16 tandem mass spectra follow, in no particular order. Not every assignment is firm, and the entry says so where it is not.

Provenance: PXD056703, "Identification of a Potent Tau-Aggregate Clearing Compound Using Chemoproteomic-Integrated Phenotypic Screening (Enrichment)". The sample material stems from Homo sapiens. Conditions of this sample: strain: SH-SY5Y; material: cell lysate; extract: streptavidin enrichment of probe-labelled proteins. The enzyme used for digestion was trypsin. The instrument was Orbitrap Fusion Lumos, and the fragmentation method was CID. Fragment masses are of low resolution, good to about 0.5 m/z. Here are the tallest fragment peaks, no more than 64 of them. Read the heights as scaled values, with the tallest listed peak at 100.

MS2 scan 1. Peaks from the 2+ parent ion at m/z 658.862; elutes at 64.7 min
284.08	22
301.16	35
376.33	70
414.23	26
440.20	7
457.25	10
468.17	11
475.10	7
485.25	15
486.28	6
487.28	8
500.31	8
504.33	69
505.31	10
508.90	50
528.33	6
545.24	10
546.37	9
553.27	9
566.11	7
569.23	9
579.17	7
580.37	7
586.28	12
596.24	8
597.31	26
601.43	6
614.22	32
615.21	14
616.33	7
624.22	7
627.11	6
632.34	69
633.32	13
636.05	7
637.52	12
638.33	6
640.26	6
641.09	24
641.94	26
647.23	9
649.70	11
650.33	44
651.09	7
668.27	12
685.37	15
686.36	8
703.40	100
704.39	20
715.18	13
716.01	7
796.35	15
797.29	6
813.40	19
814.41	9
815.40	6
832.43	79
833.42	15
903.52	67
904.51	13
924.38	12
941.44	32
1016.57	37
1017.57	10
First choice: WNLAEAQQK[TMT6plex] [99%]
Explained intensity: 79%; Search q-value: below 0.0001; Organism: Homo sapiens
Ions assigned: 376.33 y1, 504.33 y2, 632.34 y3, 703.40 y4, 832.43 y5, 903.52 y6, 1016.57 y7, 508.90 y7²⁺, 301.16 b2, 414.23 b3, 485.25 b4, 614.22 b5, 685.37 b6, 813.40 b7, 941.44 b8, 487.28 y2-NH3, 284.08 b2-NH3, 468.17 b4-NH3, 596.24 b5-H2O, 597.31 b5-NH3, 668.27 b6-NH3, 796.35 b7-NH3, 924.38 b8-NH3, 457.25 a4, 586.28 a5, 650.33 precursor-H2O²⁺, 505.31 y2+i, 615.21 b5+i, 633.32 y3+i, 704.39 y4+i, 797.29 b7-NH3+i, 833.42 y5+i, 904.51 y6+i, 1017.57 y7+i

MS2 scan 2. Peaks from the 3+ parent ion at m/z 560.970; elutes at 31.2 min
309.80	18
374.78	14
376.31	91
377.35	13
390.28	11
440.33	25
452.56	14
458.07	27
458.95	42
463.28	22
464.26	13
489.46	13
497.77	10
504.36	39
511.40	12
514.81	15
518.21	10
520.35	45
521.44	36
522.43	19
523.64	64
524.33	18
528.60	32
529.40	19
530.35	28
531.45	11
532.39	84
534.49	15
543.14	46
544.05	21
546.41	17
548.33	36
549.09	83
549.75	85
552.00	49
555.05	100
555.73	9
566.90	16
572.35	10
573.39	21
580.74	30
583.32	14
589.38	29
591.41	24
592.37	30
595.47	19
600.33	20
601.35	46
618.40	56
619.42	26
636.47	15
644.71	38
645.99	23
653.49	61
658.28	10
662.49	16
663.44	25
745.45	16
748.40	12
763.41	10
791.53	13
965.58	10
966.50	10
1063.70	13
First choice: K[TMT6plex]EEADNFNQK[TMT6plex] [85%]
Explained intensity: 34%; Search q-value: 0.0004; Organism: Homo sapiens
Ions assigned: 376.31 y1, 504.36 y2, 618.40 y3, 309.80 y3²⁺, 440.33 y5²⁺, 497.77 y6²⁺, 662.49 y9²⁺, 458.95 b6²⁺, 1063.70 b7, 532.39 b7²⁺, 653.49 b9²⁺, 600.33 y3-H2O, 748.40 y4-NH3, 555.05 precursor-H2O³⁺, 377.35 y1+i, 619.42 y3+i

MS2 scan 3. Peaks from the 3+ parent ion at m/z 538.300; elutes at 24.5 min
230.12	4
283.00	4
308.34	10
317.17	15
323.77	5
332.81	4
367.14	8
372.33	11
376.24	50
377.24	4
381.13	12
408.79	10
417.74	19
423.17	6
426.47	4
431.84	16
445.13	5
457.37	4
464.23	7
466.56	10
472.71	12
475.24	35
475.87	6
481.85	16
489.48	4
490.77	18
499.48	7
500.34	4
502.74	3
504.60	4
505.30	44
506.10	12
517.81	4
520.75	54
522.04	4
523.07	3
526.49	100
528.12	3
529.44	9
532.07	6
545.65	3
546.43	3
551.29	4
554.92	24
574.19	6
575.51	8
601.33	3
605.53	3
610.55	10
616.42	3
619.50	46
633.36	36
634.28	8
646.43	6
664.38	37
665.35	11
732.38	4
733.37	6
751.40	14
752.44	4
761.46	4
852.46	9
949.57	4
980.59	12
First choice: HVVQSISTQQEK[TMT6plex] [99%]
Explained intensity: 59%; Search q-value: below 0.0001; Organism: Homo sapiens
Ions assigned: 376.24 y1, 505.30 y2, 633.36 y3, 317.17 y3²⁺, 761.46 y4, 381.13 y4²⁺, 431.84 y5²⁺, 949.57 y6, 475.24 y6²⁺, 575.51 y8²⁺, 464.23 b4, 551.29 b5, 664.38 b6, 332.81 b6²⁺, 751.40 b7, 852.46 b8, 980.59 b9, 490.77 b9²⁺, 554.92 b10²⁺, 619.50 b11²⁺, 733.37 b7-H2O, 417.74 b8-H2O²⁺, 481.85 b9-H2O²⁺, 610.55 b11-H2O²⁺, 377.24 y1+i, 506.10 y2+i, 634.28 y3+i, 665.35 b6+i, 752.44 b7+i

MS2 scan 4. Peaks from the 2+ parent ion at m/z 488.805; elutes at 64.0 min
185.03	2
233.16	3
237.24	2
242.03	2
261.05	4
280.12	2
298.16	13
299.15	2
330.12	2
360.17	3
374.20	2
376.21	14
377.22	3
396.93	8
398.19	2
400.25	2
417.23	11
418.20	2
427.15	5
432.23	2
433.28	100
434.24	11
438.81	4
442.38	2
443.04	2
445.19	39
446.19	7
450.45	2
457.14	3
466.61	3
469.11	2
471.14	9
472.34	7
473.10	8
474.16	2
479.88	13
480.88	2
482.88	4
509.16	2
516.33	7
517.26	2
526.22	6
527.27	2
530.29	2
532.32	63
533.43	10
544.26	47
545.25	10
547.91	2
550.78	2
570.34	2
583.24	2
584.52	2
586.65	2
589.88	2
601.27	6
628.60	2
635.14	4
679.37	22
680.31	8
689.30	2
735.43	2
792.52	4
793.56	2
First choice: SPLFVGK[TMT6plex] [98%]
Explained intensity: 77%; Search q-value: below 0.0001; Organism: Bos taurus
Ions assigned: 376.21 y1, 433.28 y2, 532.32 y3, 679.37 y4, 792.52 y5, 298.16 b3, 445.19 b4, 544.26 b5, 601.27 b6, 280.12 b3-H2O, 427.15 b4-H2O, 526.22 b5-H2O, 417.23 a4, 479.88 precursor-H2O²⁺, 377.22 y1+i, 434.24 y2+i, 446.19 b4+i, 527.27 b5-H2O+i, 533.43 y3+i, 545.25 b5+i, 680.31 y4+i, 793.56 y5+i

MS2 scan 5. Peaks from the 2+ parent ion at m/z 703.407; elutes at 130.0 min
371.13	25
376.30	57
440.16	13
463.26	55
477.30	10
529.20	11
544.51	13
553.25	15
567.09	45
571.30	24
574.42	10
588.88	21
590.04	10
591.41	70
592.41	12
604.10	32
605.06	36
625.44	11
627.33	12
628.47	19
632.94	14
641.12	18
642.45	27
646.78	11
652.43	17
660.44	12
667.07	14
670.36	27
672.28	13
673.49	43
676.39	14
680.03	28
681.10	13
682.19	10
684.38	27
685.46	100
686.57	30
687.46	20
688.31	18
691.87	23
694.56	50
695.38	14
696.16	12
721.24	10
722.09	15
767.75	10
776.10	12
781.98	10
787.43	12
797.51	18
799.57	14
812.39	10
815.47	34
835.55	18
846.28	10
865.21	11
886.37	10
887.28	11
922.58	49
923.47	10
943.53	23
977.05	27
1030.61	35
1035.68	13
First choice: AWLLSMIQSK[TMT6plex] [99%]
Explained intensity: 35%; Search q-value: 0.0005; Organism: Homo sapiens
Ions assigned: 376.30 y1, 463.26 y2, 591.41 y3, 835.55 y5, 922.58 y6, 1035.68 y7, 371.13 b3, 571.30 b5, 815.47 b7, 943.53 b8, 1030.61 b9, 684.38 b6-H2O, 694.56 precursor-H2O²⁺, 592.41 y3+i, 923.47 y6+i

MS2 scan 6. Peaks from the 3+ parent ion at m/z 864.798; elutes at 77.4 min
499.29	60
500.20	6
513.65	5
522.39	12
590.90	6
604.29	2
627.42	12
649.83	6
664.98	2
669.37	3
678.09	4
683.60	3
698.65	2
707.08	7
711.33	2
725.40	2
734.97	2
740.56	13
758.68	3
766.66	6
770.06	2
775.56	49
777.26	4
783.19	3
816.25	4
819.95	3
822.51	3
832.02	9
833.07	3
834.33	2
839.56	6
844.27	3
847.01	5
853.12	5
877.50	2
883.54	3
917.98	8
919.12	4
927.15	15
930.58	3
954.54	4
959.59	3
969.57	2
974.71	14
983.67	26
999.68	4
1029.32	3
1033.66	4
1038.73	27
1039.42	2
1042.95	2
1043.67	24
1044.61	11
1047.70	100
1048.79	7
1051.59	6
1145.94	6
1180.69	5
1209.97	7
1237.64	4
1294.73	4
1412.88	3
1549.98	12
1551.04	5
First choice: VK[TMT6plex]EESQLPGTGGPEDVLQPVQR [99%]
Explained intensity: 75%; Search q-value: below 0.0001; Organism: Homo sapiens
Ions assigned: 499.29 y4, 627.42 y5, 740.56 y6, 839.56 y7, 954.54 y8, 1237.64 y11, 1294.73 y12, 1549.98 y15, 775.56 y15²⁺, 832.02 y16²⁺, 930.58 b6, 1043.67 b7, 522.39 b7²⁺, 1412.88 b12, 707.08 b12²⁺, 819.95 b14²⁺, 877.50 b15²⁺, 927.15 b16²⁺, 983.67 b17²⁺, 1047.70 b18²⁺, 822.51 y7-NH3, 974.71 b17-H2O²⁺, 1038.73 b18-H2O²⁺, 500.20 y4+i, 1044.61 b7+i, 1551.04 y15+i

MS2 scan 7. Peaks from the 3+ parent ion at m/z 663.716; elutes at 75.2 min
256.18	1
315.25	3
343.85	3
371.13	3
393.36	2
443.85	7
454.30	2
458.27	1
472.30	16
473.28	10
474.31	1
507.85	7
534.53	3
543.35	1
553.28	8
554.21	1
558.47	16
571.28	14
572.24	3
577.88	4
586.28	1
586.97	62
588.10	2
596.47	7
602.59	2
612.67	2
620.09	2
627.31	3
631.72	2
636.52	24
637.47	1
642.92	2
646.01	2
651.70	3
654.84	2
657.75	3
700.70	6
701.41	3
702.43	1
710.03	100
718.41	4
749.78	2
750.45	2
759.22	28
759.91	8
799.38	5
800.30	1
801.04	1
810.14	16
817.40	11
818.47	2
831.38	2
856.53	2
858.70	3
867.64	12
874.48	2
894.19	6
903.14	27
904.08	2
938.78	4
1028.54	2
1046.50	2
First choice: LAADTVFVGTAGTVGRPK[TMT6plex] [99%]
Explained intensity: 80%; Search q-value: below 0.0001; Organism: Homo sapiens
Ions assigned: 473.28 y2, 315.25 y3²⁺, 343.85 y4²⁺, 443.85 y6²⁺, 507.85 y8²⁺, 558.47 y9²⁺, 586.97 y10²⁺, 636.52 y11²⁺, 710.03 y12²⁺, 759.91 y13²⁺, 810.14 y14²⁺, 867.64 y15²⁺, 903.14 y16²⁺, 938.78 y17²⁺, 371.13 b4, 571.28 b6, 718.41 b7, 817.40 b8, 874.48 b9, 1046.50 b11, 577.88 y10-H2O²⁺, 627.31 y11-H2O²⁺, 553.28 b6-H2O, 799.38 b8-H2O, 1028.54 b11-H2O, 472.30 b5 or y7²⁺, 474.31 y2+i, 554.21 b6-H2O+i, 572.24 b6+i, 800.30 b8-H2O+i, 818.47 b8+i

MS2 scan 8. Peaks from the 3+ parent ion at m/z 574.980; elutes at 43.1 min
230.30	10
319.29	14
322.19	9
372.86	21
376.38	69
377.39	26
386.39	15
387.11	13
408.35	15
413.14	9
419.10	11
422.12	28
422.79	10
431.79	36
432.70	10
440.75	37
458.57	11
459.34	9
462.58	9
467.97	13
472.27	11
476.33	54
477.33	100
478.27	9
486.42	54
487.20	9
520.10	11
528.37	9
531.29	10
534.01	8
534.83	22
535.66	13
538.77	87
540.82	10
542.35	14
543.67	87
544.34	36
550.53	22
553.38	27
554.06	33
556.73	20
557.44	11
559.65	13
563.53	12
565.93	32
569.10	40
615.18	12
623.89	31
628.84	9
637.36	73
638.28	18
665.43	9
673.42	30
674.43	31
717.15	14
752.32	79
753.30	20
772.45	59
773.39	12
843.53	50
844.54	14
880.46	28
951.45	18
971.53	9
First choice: WK[TMT6plex]EVAQDC[Carbamidomethyl]TK[TMT6plex] [98%]
Explained intensity: 61%; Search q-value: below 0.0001; Organism: Homo sapiens
Ions assigned: 376.38 y1, 477.33 y2, 637.36 y3, 319.29 y3²⁺, 752.32 y4, 880.46 y5, 440.75 y5²⁺, 951.45 y6, 476.33 y6²⁺, 544.34 b2, 673.42 b3, 772.45 b4, 843.53 b5, 971.53 b6, 486.42 b6²⁺, 543.67 b7²⁺, 623.89 b8²⁺, 674.43 b9²⁺, 534.83 b7-H2O²⁺, 665.43 b9-H2O²⁺, 569.10 precursor-H2O³⁺, 478.27 y2+i, 638.28 y3+i, 753.30 y4+i, 773.39 b4+i, 844.54 b5+i

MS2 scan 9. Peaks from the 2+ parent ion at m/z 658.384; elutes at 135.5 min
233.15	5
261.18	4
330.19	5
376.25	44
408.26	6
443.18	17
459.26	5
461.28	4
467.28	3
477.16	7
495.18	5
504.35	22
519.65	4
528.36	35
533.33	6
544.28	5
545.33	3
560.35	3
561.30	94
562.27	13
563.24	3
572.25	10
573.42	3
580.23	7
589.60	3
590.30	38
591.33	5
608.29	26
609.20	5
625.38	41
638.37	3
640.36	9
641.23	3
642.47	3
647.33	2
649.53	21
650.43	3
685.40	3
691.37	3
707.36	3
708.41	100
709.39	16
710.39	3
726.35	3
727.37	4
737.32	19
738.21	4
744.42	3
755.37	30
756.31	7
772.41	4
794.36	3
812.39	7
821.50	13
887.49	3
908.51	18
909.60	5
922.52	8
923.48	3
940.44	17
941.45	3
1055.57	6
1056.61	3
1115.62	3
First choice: FLFSLFGQK[TMT6plex] [99%]
Explained intensity: 79%; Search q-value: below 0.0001; Organism: Homo sapiens
Ions assigned: 376.25 y1, 504.35 y2, 561.30 y3, 708.41 y4, 821.50 y5, 908.51 y6, 1055.57 y7, 528.36 y7²⁺, 261.18 b2, 408.26 b3, 495.18 b4, 608.29 b5, 755.37 b6, 812.39 b7, 940.44 b8, 544.28 y3-NH3, 691.37 y4-NH3, 477.16 b4-H2O, 590.30 b5-H2O, 737.32 b6-H2O, 794.36 b7-H2O, 922.52 b8-H2O, 233.15 a2, 467.28 a4, 727.37 a6, 649.53 precursor-H2O²⁺, 562.27 y3+i, 591.33 b5-H2O+i, 609.20 b5+i, 709.39 y4+i, 738.21 b6-H2O+i, 756.31 b6+i, 909.60 y6+i, 941.45 b8+i, 1056.61 y7+i

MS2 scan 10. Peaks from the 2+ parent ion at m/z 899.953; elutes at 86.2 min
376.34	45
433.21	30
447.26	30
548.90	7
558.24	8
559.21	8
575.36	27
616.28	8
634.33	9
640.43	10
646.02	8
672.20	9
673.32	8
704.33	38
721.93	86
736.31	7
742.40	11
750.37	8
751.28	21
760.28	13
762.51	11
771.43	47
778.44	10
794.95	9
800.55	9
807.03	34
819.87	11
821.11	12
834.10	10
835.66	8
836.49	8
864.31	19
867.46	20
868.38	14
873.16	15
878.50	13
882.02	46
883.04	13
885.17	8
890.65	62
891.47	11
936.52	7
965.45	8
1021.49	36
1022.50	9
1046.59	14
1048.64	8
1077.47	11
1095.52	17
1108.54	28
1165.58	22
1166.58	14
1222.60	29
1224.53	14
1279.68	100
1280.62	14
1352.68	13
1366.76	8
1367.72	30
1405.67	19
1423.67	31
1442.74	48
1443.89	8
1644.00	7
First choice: SVAVYGGGSMWEQAK[TMT6plex] [99%]
Explained intensity: 63%; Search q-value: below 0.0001; Organism: Homo sapiens
Ions assigned: 376.34 y1, 447.26 y2, 575.36 y3, 704.33 y4, 1021.49 y6, 1108.54 y7, 1165.58 y8, 1222.60 y9, 1279.68 y10, 640.43 y10²⁺, 1442.74 y11, 721.93 y11²⁺, 771.43 y12²⁺, 807.03 y13²⁺, 634.33 b7, 778.44 b9, 1095.52 b11, 1224.53 b12, 1352.68 b13, 1423.67 b14, 558.24 y3-NH3, 762.51 y12-H2O²⁺, 559.21 b6-H2O, 616.28 b7-H2O, 760.28 b9-H2O, 1077.47 b11-H2O, 1405.67 b14-H2O, 750.37 a9, 1022.50 y6+i, 1166.58 y8+i, 1280.62 y10+i, 1443.89 y11+i

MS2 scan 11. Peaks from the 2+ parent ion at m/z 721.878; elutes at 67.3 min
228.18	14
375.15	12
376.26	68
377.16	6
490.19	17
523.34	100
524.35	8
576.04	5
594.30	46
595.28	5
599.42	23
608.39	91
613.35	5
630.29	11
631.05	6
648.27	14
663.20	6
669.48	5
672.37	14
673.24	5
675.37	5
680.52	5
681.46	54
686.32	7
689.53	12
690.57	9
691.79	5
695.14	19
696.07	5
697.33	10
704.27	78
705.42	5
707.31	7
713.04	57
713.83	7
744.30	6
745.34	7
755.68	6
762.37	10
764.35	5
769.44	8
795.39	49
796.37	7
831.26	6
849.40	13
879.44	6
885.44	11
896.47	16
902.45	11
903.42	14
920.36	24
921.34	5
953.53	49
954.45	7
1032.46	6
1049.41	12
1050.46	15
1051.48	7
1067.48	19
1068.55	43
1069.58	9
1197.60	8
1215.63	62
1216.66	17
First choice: VQFDGTNSAFK[TMT6plex] [99%]
Explained intensity: 79%; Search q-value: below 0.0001; Organism: Homo sapiens
Ions assigned: 376.26 y1, 523.34 y2, 594.30 y3, 681.46 y4, 795.39 y5, 896.47 y6, 953.53 y7, 1068.55 y8, 1215.63 y9, 608.39 y9²⁺, 672.37 y10²⁺, 228.18 b2, 375.15 b3, 490.19 b4, 648.27 b6, 762.37 b7, 849.40 b8, 920.36 b9, 1067.48 b10, 879.44 y6-NH3, 1197.60 y9-H2O, 599.42 y9-H2O²⁺, 630.29 b6-H2O, 744.30 b7-H2O, 745.34 b7-NH3, 831.26 b8-H2O, 902.45 b9-H2O, 903.42 b9-NH3, 1049.41 b10-H2O, 1050.46 b10-NH3, 713.04 precursor-H2O²⁺, 377.16 y1+i, 524.35 y2+i, 595.28 y3+i, 796.37 y5+i, 921.34 b9+i, 954.45 y7+i, 1069.58 y8+i, 1216.66 y9+i

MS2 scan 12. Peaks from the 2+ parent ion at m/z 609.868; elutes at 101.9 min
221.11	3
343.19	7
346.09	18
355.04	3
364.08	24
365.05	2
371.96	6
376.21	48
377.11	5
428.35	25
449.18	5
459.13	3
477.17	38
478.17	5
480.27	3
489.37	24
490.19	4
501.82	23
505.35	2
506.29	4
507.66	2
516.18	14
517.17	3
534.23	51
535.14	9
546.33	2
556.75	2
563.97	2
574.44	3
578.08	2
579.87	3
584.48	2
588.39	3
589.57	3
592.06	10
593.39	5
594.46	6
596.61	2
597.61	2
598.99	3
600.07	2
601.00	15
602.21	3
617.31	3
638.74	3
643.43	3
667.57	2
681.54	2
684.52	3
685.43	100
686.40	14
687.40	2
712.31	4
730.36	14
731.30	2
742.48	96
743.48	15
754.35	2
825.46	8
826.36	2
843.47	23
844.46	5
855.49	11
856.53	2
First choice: DTFLGPVLK[TMT6plex] [99%]
Explained intensity: 86%; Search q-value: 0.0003; Organism: Homo sapiens
Ions assigned: 376.21 y1, 489.37 y2, 588.39 y3, 685.43 y4, 742.48 y5, 855.49 y6, 428.35 y6²⁺, 501.82 y7²⁺, 364.08 b3, 477.17 b4, 534.23 b5, 730.36 b7, 843.47 b8, 346.09 b3-H2O, 459.13 b4-H2O, 516.18 b5-H2O, 712.31 b7-H2O, 825.46 b8-H2O, 449.18 a4, 601.00 precursor-H2O²⁺, 365.05 b3+i, 377.11 y1+i, 478.17 b4+i, 490.19 y2+i, 517.17 b5-H2O+i, 535.14 b5+i, 686.40 y4+i, 731.30 b7+i, 743.48 y5+i, 826.36 b8-H2O+i, 844.46 b8+i, 856.53 y6+i

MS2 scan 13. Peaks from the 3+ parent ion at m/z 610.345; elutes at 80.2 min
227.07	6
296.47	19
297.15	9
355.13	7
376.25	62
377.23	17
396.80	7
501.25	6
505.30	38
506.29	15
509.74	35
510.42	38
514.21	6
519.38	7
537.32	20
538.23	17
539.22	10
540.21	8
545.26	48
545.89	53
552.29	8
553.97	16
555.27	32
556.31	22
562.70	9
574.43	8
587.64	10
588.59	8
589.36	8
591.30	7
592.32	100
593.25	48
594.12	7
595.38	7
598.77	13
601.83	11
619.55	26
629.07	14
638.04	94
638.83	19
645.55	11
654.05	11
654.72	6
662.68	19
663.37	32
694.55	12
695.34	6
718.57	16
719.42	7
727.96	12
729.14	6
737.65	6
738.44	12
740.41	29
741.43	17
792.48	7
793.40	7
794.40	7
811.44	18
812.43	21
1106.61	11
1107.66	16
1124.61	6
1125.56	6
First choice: LLQSIGQAPESISEK[TMT6plex] [99%]
Explained intensity: 62%; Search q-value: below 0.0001; Organism: Homo sapiens
Ions assigned: 376.25 y1, 505.30 y2, 592.32 y3, 792.48 y5, 396.80 y5²⁺, 509.74 y7²⁺, 545.26 y8²⁺, 638.04 y10²⁺, 694.55 y11²⁺, 227.07 b2, 355.13 b3, 555.27 b5, 740.41 b7, 811.44 b8, 519.38 b10²⁺, 1124.61 b11, 562.70 b11²⁺, 619.55 b12²⁺, 662.68 b13²⁺, 537.32 b5-H2O, 595.38 b6-NH3, 794.40 b8-NH3, 1106.61 b11-H2O, 553.97 b11-H2O²⁺, 654.05 b13-H2O²⁺, 718.57 b14-H2O²⁺, 377.23 y1+i, 506.29 y2+i, 593.25 y3+i, 741.43 b7+i

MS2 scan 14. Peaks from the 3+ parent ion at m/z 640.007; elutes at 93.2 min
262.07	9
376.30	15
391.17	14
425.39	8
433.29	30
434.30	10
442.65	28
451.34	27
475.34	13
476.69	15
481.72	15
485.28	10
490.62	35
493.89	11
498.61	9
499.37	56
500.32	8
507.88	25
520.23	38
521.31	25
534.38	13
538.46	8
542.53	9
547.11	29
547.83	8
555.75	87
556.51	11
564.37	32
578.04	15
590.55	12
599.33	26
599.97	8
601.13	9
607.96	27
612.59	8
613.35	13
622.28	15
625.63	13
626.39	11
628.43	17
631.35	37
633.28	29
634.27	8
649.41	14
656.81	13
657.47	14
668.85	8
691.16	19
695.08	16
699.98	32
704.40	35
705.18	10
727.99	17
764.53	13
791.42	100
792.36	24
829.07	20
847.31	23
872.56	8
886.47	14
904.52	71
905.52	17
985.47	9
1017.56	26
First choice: NEK[TMT6plex]DNALLSAIEESR [99%]
Explained intensity: 41%; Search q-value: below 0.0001; Organism: Homo sapiens
Ions assigned: 262.07 y2, 391.17 y3, 520.23 y4, 633.28 y5, 704.40 y6, 791.42 y7, 904.52 y8, 1017.56 y9, 451.34 b6²⁺, 507.88 b7²⁺, 564.37 b8²⁺, 607.96 b9²⁺, 699.98 b11²⁺, 764.53 b12²⁺, 872.56 b14²⁺, 829.07 b13²⁺ or y13-H2O²⁺, 634.27 y5+i, 792.36 y7+i, 905.52 y8+i

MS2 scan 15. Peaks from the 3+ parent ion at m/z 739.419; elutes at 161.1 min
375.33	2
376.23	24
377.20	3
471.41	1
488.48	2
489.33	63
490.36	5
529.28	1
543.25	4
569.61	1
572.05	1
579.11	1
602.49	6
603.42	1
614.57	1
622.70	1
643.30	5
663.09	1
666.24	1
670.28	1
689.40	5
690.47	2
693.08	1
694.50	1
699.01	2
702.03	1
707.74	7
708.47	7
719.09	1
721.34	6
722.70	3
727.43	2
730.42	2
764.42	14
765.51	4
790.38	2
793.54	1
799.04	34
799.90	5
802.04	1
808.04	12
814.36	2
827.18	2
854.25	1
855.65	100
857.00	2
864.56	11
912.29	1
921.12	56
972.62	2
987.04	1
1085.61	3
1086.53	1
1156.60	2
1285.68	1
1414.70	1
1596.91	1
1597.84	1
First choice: [TMT6plex]-LLDDN[Deamidated]GNIAEELSILK[TMT6plex] [75%]; [TMT6plex]-LLDDNGN[Deamidated]IAEELSILK[TMT6plex] [10%]
The fragments leave the site open.
Organism: Homo sapiens
Ions assigned for the first candidate: 376.23 y1, 489.33 y2, 602.49 y3, 689.40 y4, 708.47 y11²⁺, 1085.61 b8, 1156.60 b9, 1285.68 b10, 643.30 b10²⁺, 1414.70 b11, 707.74 b11²⁺, 764.42 b12²⁺, 808.04 b13²⁺, 864.56 b14²⁺, 921.12 b15²⁺, 814.36 y13-H2O²⁺, 699.01 b11-H2O²⁺, 799.04 b13-H2O²⁺, 855.65 b14-H2O²⁺, 377.20 y1+i, 490.36 y2+i, 603.42 y3+i, 690.47 y4+i, 1086.53 b8+i

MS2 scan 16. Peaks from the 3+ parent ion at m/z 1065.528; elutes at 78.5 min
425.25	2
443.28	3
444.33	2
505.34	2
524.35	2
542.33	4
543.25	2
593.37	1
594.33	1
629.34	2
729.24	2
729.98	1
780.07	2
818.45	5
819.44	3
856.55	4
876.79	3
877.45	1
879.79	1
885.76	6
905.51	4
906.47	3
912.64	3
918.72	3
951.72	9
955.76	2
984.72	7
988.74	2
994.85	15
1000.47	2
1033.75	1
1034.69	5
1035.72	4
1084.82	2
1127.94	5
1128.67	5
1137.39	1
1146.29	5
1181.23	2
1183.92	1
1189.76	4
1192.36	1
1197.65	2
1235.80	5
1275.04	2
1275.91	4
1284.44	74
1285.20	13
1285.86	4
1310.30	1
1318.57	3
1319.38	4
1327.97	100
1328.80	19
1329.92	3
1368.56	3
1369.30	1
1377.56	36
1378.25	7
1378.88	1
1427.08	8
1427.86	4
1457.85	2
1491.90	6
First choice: TLEVVSPSQSVTGSAGHTPYYQSPTDEK[TMT6plex] [90%]
Explained intensity: 8%; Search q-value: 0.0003; Organism: Homo sapiens
Ions assigned: 818.45 y5, 905.51 y6, 1034.69 y17²⁺, 443.28 b4, 542.33 b5, 629.34 b6, 1285.86 b13, 918.72 b19²⁺, 524.35 b5-H2O, 906.47 y6+i